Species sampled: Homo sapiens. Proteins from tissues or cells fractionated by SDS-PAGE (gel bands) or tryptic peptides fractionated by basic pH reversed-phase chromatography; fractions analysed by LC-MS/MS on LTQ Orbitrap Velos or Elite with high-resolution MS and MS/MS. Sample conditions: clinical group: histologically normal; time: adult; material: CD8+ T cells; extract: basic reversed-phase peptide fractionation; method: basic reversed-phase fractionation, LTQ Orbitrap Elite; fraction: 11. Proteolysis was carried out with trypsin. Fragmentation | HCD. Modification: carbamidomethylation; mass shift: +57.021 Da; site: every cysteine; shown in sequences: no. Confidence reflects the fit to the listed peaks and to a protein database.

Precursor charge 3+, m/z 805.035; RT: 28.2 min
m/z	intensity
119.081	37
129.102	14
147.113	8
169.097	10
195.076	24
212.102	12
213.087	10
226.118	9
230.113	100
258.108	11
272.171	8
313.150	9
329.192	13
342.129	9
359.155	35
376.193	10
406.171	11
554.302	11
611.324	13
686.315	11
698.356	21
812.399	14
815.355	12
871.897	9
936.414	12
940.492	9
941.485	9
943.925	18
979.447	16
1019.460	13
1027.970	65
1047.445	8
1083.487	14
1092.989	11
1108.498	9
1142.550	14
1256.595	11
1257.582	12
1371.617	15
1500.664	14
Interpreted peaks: 272.171 is y2+, 329.192 is y3+, 554.302 is y5+, 611.324 is y6+, 698.356 is y7+, 812.399 is y8+, 940.492 is y9+, 1142.550 is y11+, 1257.582 is y12+, 1371.617 is y13+, 686.315 is y13++, 1500.664 is y14+, 815.355 is y15++, 871.897 is y16++, 943.925 is y18++, 979.447 is y19++, 1027.970 is y20++, 230.113 is b2+, 359.155 is b3+, 1019.460 is y20-NH3++, 1083.487 is y21-H2O++, 212.102 is b2-H2O+, 213.087 is b2-NH3+, 342.129 is b3-NH3+, 169.097 is int(PA), 226.118 is int(PQ), 258.108 is int(QE), 313.150 is int(PAGS)
Proposed sequence: TQEPAGSLEENN[Deamidated]SDKNSGPQGPR, 55%; or TQEPAGSLEEN[Deamidated]NSDKNSGPQGPR, 45%
The doubt is over which residue is modified.
From protein: Cyclin-dependent kinase 12 (CDK12, Q9NYV4)
Organism: Homo sapiens